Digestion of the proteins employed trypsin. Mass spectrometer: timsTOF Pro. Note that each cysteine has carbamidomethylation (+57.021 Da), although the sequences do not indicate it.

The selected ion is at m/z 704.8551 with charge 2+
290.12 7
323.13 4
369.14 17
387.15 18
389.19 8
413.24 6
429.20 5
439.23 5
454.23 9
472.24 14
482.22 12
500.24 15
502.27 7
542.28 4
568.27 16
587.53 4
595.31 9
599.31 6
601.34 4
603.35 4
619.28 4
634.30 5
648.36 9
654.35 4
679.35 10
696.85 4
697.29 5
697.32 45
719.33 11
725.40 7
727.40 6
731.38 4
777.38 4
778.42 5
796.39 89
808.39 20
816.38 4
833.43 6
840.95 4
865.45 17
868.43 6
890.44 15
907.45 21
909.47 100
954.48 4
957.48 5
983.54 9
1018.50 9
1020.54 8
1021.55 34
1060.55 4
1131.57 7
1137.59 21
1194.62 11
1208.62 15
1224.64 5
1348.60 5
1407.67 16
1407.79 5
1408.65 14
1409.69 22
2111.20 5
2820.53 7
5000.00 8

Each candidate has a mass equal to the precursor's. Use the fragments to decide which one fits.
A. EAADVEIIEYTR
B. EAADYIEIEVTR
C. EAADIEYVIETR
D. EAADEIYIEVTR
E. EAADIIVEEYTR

Candidate E: EAADIIVEEYTR. b and y ion matches: 5 for A, 3 for B, 5 for C, 3 for D and 9 for E.

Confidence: 0.99
Fragment ions: 369.14 is b4-H2O | 387.15 is b4 | 439.23 is y3 | 472.24 is a5 | 482.22 is b5-H2O | 500.24 is b5 | 568.27 is y4 | 595.31 is b6-H2O | 697.32 is y5 | 796.39 is y6 | 909.47 is y7 | 1137.59 is y9 | 1208.62 is y10